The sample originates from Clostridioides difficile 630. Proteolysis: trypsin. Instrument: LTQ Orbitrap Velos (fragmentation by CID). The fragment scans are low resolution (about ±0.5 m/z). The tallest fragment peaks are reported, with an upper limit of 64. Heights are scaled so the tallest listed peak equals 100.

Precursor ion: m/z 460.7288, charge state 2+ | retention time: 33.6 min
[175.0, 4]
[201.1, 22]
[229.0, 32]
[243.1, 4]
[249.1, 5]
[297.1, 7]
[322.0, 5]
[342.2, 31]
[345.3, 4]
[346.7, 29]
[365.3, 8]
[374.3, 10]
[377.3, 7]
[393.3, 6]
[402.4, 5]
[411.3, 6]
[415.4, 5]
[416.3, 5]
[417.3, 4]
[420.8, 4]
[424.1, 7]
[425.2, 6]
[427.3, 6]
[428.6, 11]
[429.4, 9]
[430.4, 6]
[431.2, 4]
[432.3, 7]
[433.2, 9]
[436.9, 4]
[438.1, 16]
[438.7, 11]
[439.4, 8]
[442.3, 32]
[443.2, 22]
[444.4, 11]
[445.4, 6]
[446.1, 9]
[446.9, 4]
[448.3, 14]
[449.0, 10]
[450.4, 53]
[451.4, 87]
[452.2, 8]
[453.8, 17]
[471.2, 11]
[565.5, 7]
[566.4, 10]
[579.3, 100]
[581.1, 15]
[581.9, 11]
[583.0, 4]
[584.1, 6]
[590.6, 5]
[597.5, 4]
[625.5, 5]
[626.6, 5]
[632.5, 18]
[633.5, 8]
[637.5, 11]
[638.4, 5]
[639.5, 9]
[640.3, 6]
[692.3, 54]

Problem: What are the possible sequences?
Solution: {"DLIEGAM[Oxidation]R": 0.99}

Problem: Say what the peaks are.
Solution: 175.0 (y1) | 450.4 (y4) | 579.3 (y5) | 692.3 (y6) | 346.7 (y6++) | 229.0 (b2) | 342.2 (b3) | 471.2 (b4) | 201.1 (a2) | 451.4 (precursor-H2O++)

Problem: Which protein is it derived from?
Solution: Sporulation protein (CD630_27170, Q183F0), residues 316 to 323.

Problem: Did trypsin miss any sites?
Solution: No missed sites.

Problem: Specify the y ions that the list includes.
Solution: y1, y4, y5 and y6.

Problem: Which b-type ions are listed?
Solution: b2, b3 and b4.